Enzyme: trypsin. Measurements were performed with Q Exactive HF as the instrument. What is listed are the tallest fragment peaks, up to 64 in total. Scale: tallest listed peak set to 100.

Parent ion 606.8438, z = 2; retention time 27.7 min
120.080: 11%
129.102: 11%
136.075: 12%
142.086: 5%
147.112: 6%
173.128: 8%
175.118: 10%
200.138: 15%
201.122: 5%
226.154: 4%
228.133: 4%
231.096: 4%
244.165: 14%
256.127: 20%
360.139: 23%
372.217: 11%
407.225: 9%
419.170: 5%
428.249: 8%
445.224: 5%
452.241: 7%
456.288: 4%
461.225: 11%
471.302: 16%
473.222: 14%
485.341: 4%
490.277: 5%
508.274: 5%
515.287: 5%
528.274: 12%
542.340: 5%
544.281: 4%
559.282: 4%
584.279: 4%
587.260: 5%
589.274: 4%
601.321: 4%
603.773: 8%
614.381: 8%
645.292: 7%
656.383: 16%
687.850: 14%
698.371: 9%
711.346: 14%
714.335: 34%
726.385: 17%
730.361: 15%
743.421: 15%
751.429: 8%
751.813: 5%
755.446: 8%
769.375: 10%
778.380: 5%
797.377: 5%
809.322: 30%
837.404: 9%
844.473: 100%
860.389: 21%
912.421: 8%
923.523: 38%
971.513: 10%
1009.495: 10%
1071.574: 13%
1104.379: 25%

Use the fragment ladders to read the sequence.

With a charge of 2+, the precursor at m/z 606.8438 amounts to 1211.673 Da as a neutral molecule.

In the y series, reading runs from the C-terminus and begins at water plus a proton (19.018):
y1 147.112: +128.094 = K
y2 244.165: +97.053 = P
y4 485.341: +241.176 = a gap that could be K + L/I
y5 614.381: +129.040 = E
y6 743.421: +129.040 = E
y7 844.473: +101.052 = T
Step from the final y ion to the whole peptide (MH+): 368.21 = a stretch of undetermined residues

b-ion series, N-terminus onward, starting at 1.007 (a proton):
b1 142.086: +141.079 = V with the terminal +42.01
b2 256.127: +114.041 = N

b 256.127 plus y 844.473 differs from the neutral mass plus two protons by 113.09 = L/I

The steps fix (ac)-VNLTEE<gap 241.176>PK, where a mass stands for residues that they leave open. L is written for L/I.

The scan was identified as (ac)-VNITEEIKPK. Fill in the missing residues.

- IK: calculated 241.179, observed 241.176
The peptide's calculated mass is 1211.676 Da.

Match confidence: 99%
Peak labels: y1+ +K 147.112, y2+ +P 244.165, y4+ +IK 485.341, y5+ +E 614.381, y6+ +E 743.421, y6++ 372.217, y7+ +T 844.473, b1+ +(ac)-V 142.086, b2+ +N 256.127, y1-H2O+ 129.102, y2-H2O+ 226.154, a2+ 228.133, int. TEE 360.139, int. ITEE 473.222